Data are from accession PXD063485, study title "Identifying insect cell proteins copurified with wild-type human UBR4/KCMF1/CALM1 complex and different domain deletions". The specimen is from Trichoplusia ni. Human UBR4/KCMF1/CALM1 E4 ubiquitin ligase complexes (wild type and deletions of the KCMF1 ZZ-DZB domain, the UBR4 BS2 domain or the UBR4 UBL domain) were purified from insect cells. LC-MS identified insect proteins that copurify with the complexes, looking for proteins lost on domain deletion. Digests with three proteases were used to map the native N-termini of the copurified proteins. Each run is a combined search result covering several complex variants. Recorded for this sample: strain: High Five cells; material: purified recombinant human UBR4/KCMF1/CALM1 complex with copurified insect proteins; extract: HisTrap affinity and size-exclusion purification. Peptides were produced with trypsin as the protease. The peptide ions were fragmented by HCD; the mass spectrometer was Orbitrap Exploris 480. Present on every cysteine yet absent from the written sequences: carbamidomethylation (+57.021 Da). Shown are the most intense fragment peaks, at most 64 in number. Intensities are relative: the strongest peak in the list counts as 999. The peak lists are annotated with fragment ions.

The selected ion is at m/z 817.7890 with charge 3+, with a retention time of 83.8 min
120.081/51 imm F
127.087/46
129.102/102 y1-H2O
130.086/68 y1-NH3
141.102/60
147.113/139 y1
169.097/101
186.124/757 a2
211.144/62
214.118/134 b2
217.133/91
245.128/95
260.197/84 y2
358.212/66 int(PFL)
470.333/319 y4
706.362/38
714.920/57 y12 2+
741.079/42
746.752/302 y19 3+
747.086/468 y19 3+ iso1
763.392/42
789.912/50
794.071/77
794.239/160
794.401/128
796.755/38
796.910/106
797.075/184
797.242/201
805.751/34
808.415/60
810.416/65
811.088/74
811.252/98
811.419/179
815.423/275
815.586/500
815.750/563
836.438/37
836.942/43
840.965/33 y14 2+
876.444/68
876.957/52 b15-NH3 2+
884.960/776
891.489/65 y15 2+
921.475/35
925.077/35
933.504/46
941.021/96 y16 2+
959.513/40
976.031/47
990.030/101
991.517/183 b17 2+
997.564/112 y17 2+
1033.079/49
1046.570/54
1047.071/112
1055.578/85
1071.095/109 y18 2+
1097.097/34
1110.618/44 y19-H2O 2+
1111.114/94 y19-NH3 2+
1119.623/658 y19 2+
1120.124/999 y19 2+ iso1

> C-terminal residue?
K (lysine).

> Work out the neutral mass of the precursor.
The m/z less the proton mass (1.00728), all multiplied by 3, is 2450.345 Da.

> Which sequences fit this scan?
- NVPFLVTHDGRTIRYPDPLIK (prob. 99%)